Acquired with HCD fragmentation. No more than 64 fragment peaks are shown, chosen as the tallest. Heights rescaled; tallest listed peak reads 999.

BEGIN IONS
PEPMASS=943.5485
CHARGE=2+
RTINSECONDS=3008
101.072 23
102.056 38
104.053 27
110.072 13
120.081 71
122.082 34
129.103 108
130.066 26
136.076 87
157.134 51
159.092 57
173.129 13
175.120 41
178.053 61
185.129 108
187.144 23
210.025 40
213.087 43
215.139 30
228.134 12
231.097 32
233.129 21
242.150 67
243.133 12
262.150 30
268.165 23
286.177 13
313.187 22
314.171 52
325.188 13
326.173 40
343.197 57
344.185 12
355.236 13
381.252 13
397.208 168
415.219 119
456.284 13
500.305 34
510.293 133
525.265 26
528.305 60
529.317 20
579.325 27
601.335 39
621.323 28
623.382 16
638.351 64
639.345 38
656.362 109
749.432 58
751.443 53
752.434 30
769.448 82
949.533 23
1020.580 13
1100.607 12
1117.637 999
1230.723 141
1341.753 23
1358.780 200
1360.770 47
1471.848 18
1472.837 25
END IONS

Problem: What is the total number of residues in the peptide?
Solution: 18 residues.

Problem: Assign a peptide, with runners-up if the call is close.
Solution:
1. ALETIQIPASLGLGFISR (0.99)

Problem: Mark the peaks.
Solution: y11 (1117.637); y13 (1358.780); b4-H2O (397.208); y12 (1230.723); b5-H2O (510.293); b4 (415.219); b6 (656.362); b2 (185.129); b7 (769.448); imm F (120.081); internal IQ (242.150); b6-H2O (638.351); b5 (528.305); y7 (749.432); internal TIQ (343.197); b7-H2O (751.443); b3 (314.171); a2 (157.134); internal ET-H2O (213.087); y1 (175.120); imm E (102.056); a5 (500.305); internal ET (231.097); y2 (262.150); internal TI (215.139); y5 (579.325); internal TI-CO (187.144); y13-NH3 (1341.753); imm Q (101.072); y14 (1471.848); internal IQI (355.236); internal TIQI (456.284); internal TIQ-H2O (325.188); a3 (286.177); y10 (1020.580); internal LE (243.133); y11-NH3 (1100.607); internal GLG (228.134)

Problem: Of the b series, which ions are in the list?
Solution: b2, b3, b4, b5, b6 and b7.

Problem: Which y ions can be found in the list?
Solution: y1, y2, y5, y7, y10, y11, y12, y13 and y14.

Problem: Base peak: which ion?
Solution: What appears at m/z 1117.637 is y11, namely the last 11 residues (PASLGLGFISR), charge 1+.